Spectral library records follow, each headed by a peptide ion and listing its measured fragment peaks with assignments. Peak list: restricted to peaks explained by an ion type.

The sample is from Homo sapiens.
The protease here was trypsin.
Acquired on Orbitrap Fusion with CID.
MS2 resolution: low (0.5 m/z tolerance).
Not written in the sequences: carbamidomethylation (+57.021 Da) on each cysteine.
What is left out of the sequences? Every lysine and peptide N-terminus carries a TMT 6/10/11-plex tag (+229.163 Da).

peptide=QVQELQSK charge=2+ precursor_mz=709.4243
> 700.7;100 "p-H2O++"
> 1060.6;57 "y7"
> 439.2;56 "b2-H2O"
> 961.6;42 "y6"
> 358.2;35 "b1"
> 457.3;31 "b2"
> 463.2;31 "y2"
> 714.4;30 "b4"
> 955.5;25 "b6"
> 591.3;24 "y3"
> 827.4;21 "b5"
> 704.3;21 "y4"
> 376.3;20 "y1"
> 585.3;19 "b3"
> 330.2;17 "a1"
> 833.5;17 "y5"
Match confidence: confident

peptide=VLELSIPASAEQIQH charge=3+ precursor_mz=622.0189
> 490.8;100 "y9++"
> 884.5;64 "b6"
> 980.4;40 "y9"
> 753.4;20 "b5-H2O"
> 885.5;19 "b6 iso1"
> 654.3;15 "y5"
> 791.1;14 "b13++"
> 596.9;13 "b10-H2O++"
> 981.4;12 "y9 iso1"
> 771.4;10 "b5"
> 481.9;9 "y9-H2O++"
> 866.5;7 "b6-H2O"
> 812.3;5 "y7"
> 883.5;5 "y8"
> 725.3;5 "y6"
> 734.5;5 "b12++"
> 670.3;4 "b11++"
> 397.2;4 "y3"
> 754.3;4 "b5-H2O iso1"
> 570.4;3 "b9++"
> 655.2;3 "y5 iso1"
> 855.0;3 "b14++"
> 867.5;3 "b6-H2O iso1"
> 547.4;3 "y10++"
> 525.2;3 "y4"
Match confidence: confident